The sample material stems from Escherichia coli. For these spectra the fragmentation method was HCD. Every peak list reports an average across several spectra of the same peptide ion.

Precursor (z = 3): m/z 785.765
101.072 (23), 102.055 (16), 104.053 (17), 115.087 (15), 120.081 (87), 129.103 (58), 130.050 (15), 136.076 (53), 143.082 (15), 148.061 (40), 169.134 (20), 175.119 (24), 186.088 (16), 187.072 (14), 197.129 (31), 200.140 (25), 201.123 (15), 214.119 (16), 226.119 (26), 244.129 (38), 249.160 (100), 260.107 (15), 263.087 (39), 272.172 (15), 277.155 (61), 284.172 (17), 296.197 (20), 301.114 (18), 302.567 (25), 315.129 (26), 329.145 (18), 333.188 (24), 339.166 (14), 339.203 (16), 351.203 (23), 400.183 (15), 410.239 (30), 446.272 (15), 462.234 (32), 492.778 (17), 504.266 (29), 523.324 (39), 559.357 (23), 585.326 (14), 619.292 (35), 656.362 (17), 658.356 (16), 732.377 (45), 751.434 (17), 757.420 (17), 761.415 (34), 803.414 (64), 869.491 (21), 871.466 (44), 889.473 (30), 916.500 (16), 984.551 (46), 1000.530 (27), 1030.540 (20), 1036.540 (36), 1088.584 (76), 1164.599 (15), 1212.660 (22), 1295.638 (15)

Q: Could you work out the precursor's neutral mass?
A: Using (m/z − 1.00728) × 3, the mass is 2354.273 Da.

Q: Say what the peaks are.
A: immonium Q at 101.072 | immonium E at 102.055 | y1-H2O at 130.050 | immonium Y at 136.076 | y1 at 148.061 | internal-PV-CO at 169.134 | internal-GQ at 186.088 | internal-PV at 197.129 | internal-VN at 214.119 | internal-QP at 226.119 | internal-DK at 244.129 | a2 at 249.160 | y2 at 263.087 | b2 at 277.155 | internal-PVV at 296.197 | internal-PVVN at 410.239 | b4 at 462.234 | y4 at 504.266 | internal-PVVNI at 523.324 | y5 at 619.292 | b6 at 658.356 | y6 at 732.377 | b7 at 757.420 | y7 at 803.414 | b8 at 871.466 | y8 at 916.500 | b9 at 984.551 | y9 at 1030.540 | b11 at 1212.660

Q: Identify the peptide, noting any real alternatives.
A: YIGQPVVNIVELNLALDKLDE
Assignment confidence: very strong